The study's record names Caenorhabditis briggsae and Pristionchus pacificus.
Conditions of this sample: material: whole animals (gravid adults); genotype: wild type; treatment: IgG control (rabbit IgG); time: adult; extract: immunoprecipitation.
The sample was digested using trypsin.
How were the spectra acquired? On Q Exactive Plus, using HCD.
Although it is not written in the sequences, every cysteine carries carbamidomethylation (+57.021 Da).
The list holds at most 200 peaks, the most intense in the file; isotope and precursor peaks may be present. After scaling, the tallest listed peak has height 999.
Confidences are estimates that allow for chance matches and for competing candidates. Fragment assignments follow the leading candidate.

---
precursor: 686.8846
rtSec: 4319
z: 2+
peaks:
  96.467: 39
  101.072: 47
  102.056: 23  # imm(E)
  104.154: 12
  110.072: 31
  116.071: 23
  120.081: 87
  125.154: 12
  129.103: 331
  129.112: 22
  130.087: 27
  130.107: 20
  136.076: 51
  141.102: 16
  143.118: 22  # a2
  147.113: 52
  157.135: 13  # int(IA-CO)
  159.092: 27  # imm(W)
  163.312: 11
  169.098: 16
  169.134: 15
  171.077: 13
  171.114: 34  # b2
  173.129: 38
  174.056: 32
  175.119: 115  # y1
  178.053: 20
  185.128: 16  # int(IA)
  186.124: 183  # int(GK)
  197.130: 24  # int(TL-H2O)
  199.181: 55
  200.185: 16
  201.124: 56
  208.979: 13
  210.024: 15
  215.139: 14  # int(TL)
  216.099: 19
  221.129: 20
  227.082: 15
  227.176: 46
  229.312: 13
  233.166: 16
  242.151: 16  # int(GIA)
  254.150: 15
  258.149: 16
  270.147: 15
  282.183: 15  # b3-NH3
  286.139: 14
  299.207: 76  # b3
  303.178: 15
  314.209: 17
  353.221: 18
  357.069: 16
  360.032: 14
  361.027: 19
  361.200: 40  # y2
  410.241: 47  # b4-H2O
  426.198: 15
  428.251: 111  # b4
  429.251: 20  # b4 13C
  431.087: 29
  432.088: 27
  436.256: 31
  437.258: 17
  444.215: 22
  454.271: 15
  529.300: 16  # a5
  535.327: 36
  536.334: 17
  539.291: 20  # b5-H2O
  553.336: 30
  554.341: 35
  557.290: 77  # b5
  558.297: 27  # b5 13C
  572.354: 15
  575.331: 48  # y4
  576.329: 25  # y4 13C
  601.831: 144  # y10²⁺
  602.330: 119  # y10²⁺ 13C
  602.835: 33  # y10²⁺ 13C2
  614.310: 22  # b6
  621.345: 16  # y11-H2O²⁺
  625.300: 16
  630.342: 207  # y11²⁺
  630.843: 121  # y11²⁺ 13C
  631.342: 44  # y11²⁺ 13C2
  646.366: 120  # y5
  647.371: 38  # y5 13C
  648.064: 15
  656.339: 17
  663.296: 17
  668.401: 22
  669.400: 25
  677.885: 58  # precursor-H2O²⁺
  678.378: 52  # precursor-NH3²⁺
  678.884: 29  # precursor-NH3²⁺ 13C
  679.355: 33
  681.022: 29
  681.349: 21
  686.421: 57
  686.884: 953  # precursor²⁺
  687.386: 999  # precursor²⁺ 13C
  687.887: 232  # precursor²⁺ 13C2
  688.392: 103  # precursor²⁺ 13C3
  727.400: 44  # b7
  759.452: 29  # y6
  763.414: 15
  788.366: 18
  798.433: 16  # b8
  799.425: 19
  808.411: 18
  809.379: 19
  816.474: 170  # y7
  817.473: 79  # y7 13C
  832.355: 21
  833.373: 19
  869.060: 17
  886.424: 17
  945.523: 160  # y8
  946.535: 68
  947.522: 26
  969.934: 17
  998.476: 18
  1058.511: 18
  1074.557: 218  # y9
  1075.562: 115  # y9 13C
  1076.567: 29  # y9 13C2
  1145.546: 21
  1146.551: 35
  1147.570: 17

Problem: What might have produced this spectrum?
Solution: IGKEEGIATLWR (near certain, 99%)

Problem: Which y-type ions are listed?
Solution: y1, y2, y4, y5, y6, y7, y8, y9, y10 and y11.

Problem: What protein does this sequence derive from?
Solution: Mitochondrial 2-oxoglutarate/malate carrier protein (WBGene00090651, A0A2A6BUV7, Pristionchus pacificus), residues 158 to 169.

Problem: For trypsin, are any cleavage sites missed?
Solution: Missed cleavage count: 1; located after K3.